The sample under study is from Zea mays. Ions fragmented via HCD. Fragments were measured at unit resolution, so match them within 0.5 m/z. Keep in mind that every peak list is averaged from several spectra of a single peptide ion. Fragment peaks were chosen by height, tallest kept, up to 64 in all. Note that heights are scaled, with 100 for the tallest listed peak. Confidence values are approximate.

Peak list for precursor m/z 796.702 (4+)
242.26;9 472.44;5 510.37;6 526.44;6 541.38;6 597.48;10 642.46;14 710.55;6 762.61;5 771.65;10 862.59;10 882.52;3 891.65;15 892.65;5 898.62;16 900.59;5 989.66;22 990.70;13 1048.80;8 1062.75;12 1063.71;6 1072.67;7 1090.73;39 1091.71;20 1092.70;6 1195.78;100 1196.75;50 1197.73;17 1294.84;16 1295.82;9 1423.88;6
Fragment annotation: y4 526.44, y5 597.48, y6 710.55, y8 898.62, y11 1195.78, y12 1294.84, b6 510.37, b11 989.66, b12 1090.73, b12-H2O 1072.67, a10 862.59, a12 1062.75, b11 isotope 990.70, b12 isotope 1091.71, y11 isotope 1196.75, y12 isotope 1295.82
Likeliest peptide: GAGPARPVIAVTPTTTSALQVPSLTSLAHTLR (confidence 0.90)
Modified residues: none; Explained intensity: 74%; Cleavages seen: 9 of 31; Residues the ladder does not order: G1-R6, P7-V11, P13-Q20, P22-L24, T25-S26, H29-R32